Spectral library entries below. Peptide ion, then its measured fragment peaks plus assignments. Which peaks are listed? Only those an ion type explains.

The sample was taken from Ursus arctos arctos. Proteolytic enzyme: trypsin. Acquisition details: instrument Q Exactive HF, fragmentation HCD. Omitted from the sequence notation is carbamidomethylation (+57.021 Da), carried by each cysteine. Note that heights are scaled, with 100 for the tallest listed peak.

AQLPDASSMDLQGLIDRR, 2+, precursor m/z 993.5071
m/z=731.378 | y=100.0 | label=y13^2
m/z=331.220 | y=73.3 | label=y2
m/z=200.103 | y=59.4 | label=b2
m/z=970.580 | y=32.7 | label=y8
m/z=837.418 | y=30.1 | label=y15^2
m/z=175.119 | y=28.1 | label=y1
m/z=985.002 | y=23.8 | label=precursor-17^2
m/z=1656.803 | y=22.4 | label=y15-17
m/z=984.507 | y=16.0 | label=precursor-18^2
m/z=952.568 | y=14.5 | label=y8-18
m/z=183.076 | y=12.1 | label=b2-17
m/z=893.960 | y=10.6 | label=y16^2
m/z=1016.435 | y=10.2 | label=b10
m/z=1655.807 | y=9.2 | label=b16
m/z=828.907 | y=8.5 | label=y15-17^2
m/z=712.412 | y=8.4 | label=y6-17
m/z=284.124 | y=8.3 | label=PDA internal
m/z=313.210 | y=8.0 | label=y2-18
m/z=314.191 | y=8.0 | label=y2-17
m/z=1068.583 | y=6.1 | label=y9-17
m/z=722.374 | y=5.5 | label=y13-18^2
m/z=313.183 | y=5.5 | label=b3
m/z=1673.824 | y=5.5 | label=y15
m/z=1373.686 | y=5.2 | label=y12-17
m/z=596.304 | y=5.0 | label=b6
m/z=371.155 | y=5.0 | label=PDAS internal
m/z=1286.656 | y=4.8 | label=y11-17
m/z=213.087 | y=4.7 | label=PD internal
m/z=840.470 | y=4.6 | label=y7-17
m/z=695.857 | y=4.3 | label=y12^2
m/z=429.220 | y=4.3 | label=y3-17
m/z=885.447 | y=4.3 | label=y16-17^2
m/z=1444.721 | y=3.9 | label=y13-17
m/z=1811.905 | y=3.9 | label=b17
m/z=542.307 | y=3.4 | label=y4-17
m/z=652.342 | y=3.3 | label=y11^2
m/z=683.334 | y=3.3 | label=b7
m/z=1199.621 | y=3.3 | label=y10-17
m/z=729.440 | y=3.2 | label=y6
m/z=1559.761 | y=2.8 | label=y14-17
m/z=1638.778 | y=2.6 | label=b16-17
m/z=780.381 | y=2.5 | label=y14-17^2
m/z=326.171 | y=2.4 | label=LPD internal
m/z=1129.527 | y=2.3 | label=b11
m/z=828.412 | y=2.2 | label=y15-18^2
m/z=857.497 | y=1.9 | label=y7
m/z=1769.897 | y=1.9 | label=y16-17
m/z=1257.580 | y=1.9 | label=b12
m/z=446.248 | y=1.8 | label=y3
m/z=1085.614 | y=1.8 | label=y9
m/z=957.991 | y=1.8 | label=y17^2
m/z=608.827 | y=1.7 | label=y10^2
m/z=1390.708 | y=1.7 | label=y12
m/z=1427.694 | y=1.6 | label=b14
m/z=568.312 | y=1.6 | label=a6
m/z=157.109 | y=1.6 | label=y1-18
m/z=901.412 | y=1.6 | label=b9
m/z=711.436 | y=1.6 | label=y6-18
m/z=458.185 | y=1.5 | label=PDASS internal
m/z=397.207 | y=1.5 | label=LPDA internal
Reliability: almost certain, 99%

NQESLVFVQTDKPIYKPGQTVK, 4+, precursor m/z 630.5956
m/z=1130.661 | y=100.0 | label=y10
m/z=925.018 | y=56.1 | label=y16^2
m/z=793.438 | y=47.3 | label=y14-17^2
m/z=851.485 | y=40.8 | label=y15^2
m/z=801.954 | y=38.9 | label=y14^2
m/z=737.923 | y=38.6 | label=y13^2
m/z=226.083 | y=36.2 | label=b2-17
m/z=243.110 | y=33.5 | label=b2
m/z=920.522 | y=29.9 | label=y8
m/z=565.837 | y=21.3 | label=y10^2
m/z=974.552 | y=21.0 | label=y17^2
m/z=312.156 | y=19.1 | label=ESL-18 internal
m/z=617.011 | y=18.8 | label=y16^3
m/z=792.945 | y=18.2 | label=y14-18^2
m/z=757.463 | y=17.8 | label=y7
m/z=315.186 | y=16.6 | label=y6^2
m/z=330.167 | y=14.7 | label=ESL internal
m/z=375.205 | y=13.9 | label=FVQ internal
m/z=372.153 | y=13.5 | label=b3
m/z=283.141 | y=13.3 | label=PGQ internal
m/z=611.353 | y=13.1 | label=y6-18
m/z=355.128 | y=12.8 | label=b3-17
m/z=1258.761 | y=12.7 | label=y11
m/z=300.192 | y=11.5 | label=SLV internal
m/z=554.261 | y=10.9 | label=b5-18
m/z=502.302 | y=10.6 | label=KPIY internal
m/z=687.392 | y=9.9 | label=y12^2
m/z=1474.817 | y=9.7 | label=y13
m/z=567.992 | y=9.3 | label=y15^3
m/z=483.257 | y=9.2 | label=PGQTV internal
m/z=347.230 | y=9.1 | label=y3
m/z=650.036 | y=9.1 | label=y17^3
m/z=842.472 | y=8.7 | label=y15-18^2
m/z=916.510 | y=8.7 | label=y16-17^2
m/z=532.310 | y=8.5 | label=y5
m/z=1373.766 | y=8.3 | label=y12
Reliability: almost certain, 99%

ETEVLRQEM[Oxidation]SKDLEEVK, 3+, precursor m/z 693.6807
m/z=246.181 | y=100.0 | label=y2
m/z=147.113 | y=85.4 | label=y1
m/z=687.676 | y=82.5 | label=precursor-18^3
m/z=924.971 | y=63.1 | label=y15^2
m/z=860.450 | y=59.4 | label=y14^2
m/z=732.376 | y=57.6 | label=y6
m/z=892.973 | y=55.9 | label=y15-64^2
m/z=810.915 | y=54.2 | label=y13^2
m/z=203.103 | y=48.0 | label=a2
m/z=213.087 | y=43.4 | label=b2-18
m/z=342.129 | y=43.1 | label=b3-18
m/z=672.347 | y=36.4 | label=precursor-64^3
m/z=967.486 | y=33.4 | label=b8-18
m/z=231.098 | y=33.0 | label=b2
m/z=617.350 | y=32.3 | label=y5
m/z=778.918 | y=32.1 | label=y13-64^2
m/z=828.447 | y=30.8 | label=y14-64^2
m/z=722.841 | y=30.0 | label=b12-18^2
m/z=441.198 | y=28.0 | label=b4-18
m/z=229.119 | y=26.4 | label=EV internal
m/z=947.500 | y=25.5 | label=y8
m/z=360.141 | y=23.7 | label=b3
m/z=908.427 | y=23.4 | label=b15-18^2
m/z=201.123 | y=23.0 | label=EV-28 internal
m/z=985.495 | y=21.6 | label=b8
m/z=650.668 | y=21.5 | label=y16^3
m/z=754.371 | y=20.9 | label=y12^2
m/z=1114.523 | y=19.3 | label=b9-18
m/z=838.443 | y=18.6 | label=b7-18
m/z=843.907 | y=18.4 | label=b14-18^2
m/z=852.911 | y=17.3 | label=b14^2
m/z=357.214 | y=17.0 | label=y3-18
m/z=710.386 | y=17.0 | label=b6-18
m/z=916.467 | y=16.9 | label=y15-17^2
m/z=731.846 | y=15.9 | label=b12^2
m/z=487.201 | y=15.7 | label=DLEE internal
m/z=802.395 | y=15.4 | label=y13-17^2
m/z=375.223 | y=13.9 | label=y3
m/z=1201.549 | y=13.5 | label=b10-18
m/z=722.372 | y=13.0 | label=y12-64^2
m/z=358.160 | y=13.0 | label=DLE internal
m/z=728.393 | y=12.7 | label=b6
m/z=674.333 | y=12.6 | label=b11^2
m/z=915.965 | y=12.4 | label=y15-18^2
m/z=1132.537 | y=11.9 | label=b9
m/z=856.445 | y=11.6 | label=b7
m/z=228.171 | y=11.2 | label=y2-18
m/z=1068.529 | y=10.8 | label=b9-64
Reliability: almost certain, 99%

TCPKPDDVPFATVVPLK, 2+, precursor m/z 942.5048
m/z=226.156 | y=100.0 | label=PK internal
m/z=357.251 | y=76.7 | label=y3
m/z=1397.773 | y=64.7 | label=y13
m/z=971.597 | y=28.5 | label=y9
m/z=913.412 | y=22.5 | label=b8
m/z=262.087 | y=18.8 | label=b2
m/z=652.333 | y=17.5 | label=PKPDDV internal
m/z=811.965 | y=16.2 | label=y15^2
m/z=1527.759 | y=15.0 | label=b14
m/z=656.308 | y=14.5 | label=b12-18^2
m/z=147.113 | y=14.3 | label=y1
m/z=456.320 | y=13.9 | label=y4
m/z=1622.919 | y=10.5 | label=y15
m/z=183.150 | y=9.9 | label=PL-28 internal
m/z=211.145 | y=9.6 | label=PL internal
m/z=427.183 | y=9.3 | label=PDDV internal
m/z=1070.670 | y=8.8 | label=y10
m/z=260.198 | y=6.9 | label=y2
m/z=665.314 | y=6.5 | label=b12^2
m/z=516.284 | y=6.5 | label=PFATV internal
m/z=1428.690 | y=6.1 | label=b13
m/z=814.338 | y=5.9 | label=b7
m/z=316.167 | y=5.5 | label=PFA internal
m/z=614.790 | y=5.2 | label=b11^2
m/z=328.115 | y=5.1 | label=PDD internal
m/z=505.736 | y=5.0 | label=b9^2
m/z=130.087 | y=4.9 | label=y1-17
m/z=1311.608 | y=4.9 | label=b12-18
m/z=553.262 | y=4.7 | label=PKPDD internal
m/z=386.187 | y=4.7 | label=CPK internal
m/z=1185.694 | y=4.7 | label=y11
m/z=763.436 | y=4.4 | label=y14^2
m/z=656.438 | y=4.4 | label=y6
m/z=234.092 | y=4.0 | label=a2
m/z=705.842 | y=3.9 | label=b13-18^2
m/z=579.270 | y=3.8 | label=b10^2
m/z=1228.574 | y=3.6 | label=b11
m/z=417.216 | y=3.5 | label=PFAT internal
m/z=1410.680 | y=3.4 | label=b13-18
m/z=339.241 | y=3.3 | label=y3-18
m/z=1329.617 | y=3.0 | label=b12
m/z=1300.722 | y=3.0 | label=y12
m/z=1509.754 | y=3.0 | label=b14-18
m/z=891.980 | y=2.7 | label=y16^2
m/z=1525.865 | y=2.6 | label=y14
m/z=895.395 | y=2.5 | label=b8-18
m/z=245.129 | y=2.4 | label=PF internal
m/z=1499.771 | y=2.4 | label=a14
m/z=1379.766 | y=2.3 | label=y13-18
m/z=727.480 | y=2.3 | label=y7
m/z=555.388 | y=2.3 | label=y5
m/z=885.422 | y=1.9 | label=a8
Reliability: almost certain, 99%